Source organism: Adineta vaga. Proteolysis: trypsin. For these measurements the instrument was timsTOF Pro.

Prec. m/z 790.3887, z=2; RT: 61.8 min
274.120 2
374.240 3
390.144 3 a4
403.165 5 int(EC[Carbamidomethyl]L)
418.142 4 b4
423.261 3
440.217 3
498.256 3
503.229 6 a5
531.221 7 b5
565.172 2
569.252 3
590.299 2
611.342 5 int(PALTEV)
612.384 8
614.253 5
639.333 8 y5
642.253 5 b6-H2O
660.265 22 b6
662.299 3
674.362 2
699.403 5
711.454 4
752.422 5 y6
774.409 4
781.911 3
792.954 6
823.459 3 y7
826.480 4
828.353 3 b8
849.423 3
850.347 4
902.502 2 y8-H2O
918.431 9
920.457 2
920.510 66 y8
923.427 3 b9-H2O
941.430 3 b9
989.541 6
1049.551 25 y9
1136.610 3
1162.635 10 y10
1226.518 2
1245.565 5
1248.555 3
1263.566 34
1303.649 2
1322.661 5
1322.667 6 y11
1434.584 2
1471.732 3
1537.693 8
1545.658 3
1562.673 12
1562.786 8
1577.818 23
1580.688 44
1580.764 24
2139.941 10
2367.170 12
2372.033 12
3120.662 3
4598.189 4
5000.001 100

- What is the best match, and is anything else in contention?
  AGEC[Carbamidomethyl]LEPALTEVYK, 0.99

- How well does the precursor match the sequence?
  Referenced to the computed m/z of 790.3873, the error is +1.8 ppm.